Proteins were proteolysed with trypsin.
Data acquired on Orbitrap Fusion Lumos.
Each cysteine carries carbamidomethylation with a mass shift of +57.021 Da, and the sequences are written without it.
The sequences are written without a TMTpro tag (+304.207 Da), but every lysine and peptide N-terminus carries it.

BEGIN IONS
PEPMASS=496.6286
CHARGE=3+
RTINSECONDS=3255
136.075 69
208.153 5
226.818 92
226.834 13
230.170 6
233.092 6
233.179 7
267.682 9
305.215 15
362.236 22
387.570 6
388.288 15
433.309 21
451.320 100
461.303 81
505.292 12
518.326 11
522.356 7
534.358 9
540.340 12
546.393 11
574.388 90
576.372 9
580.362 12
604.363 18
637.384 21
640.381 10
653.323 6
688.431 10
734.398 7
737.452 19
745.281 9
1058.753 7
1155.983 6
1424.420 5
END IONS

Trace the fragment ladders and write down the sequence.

The precursor, m/z 496.6286 with charge state 3+, has neutral mass 1486.864 Da.

Reading from the C-terminal end, the y series starts at water plus a proton (19.018):
y1 451.320: +432.302 = K(+304.21)
y2 580.362: +129.042 = E
y3 637.384: +57.022 = G
Interval from the last y ion to the full peptide (MH+): 850.49 = residues left unassigned

b series, N-terminal residue first, counted from a proton (1.007):
b1 362.236: +361.229 = G with the terminal +304.21
b2 461.303: +99.067 = V
b3 574.388: +113.085 = L/I
b4 737.452: +163.064 = Y

Between the cleavages of b 737.452 and y 637.384, by the precursor mass: 114.04 = N

The matched peptide is GVLYNGEK, calculated mass 1486.864 Da. The masses do not tell L from I, so that choice is not read from the ladders.

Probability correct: 99%
Fragment annotation:
ion	m/z
imm. Y	136.075
intact tag	305.215
b1	362.236
a2	433.309
y1	451.320
b2	461.303
a3	546.393
b3	574.388
y2	580.362
y3	637.384
y4-NH3	734.398
b4	737.452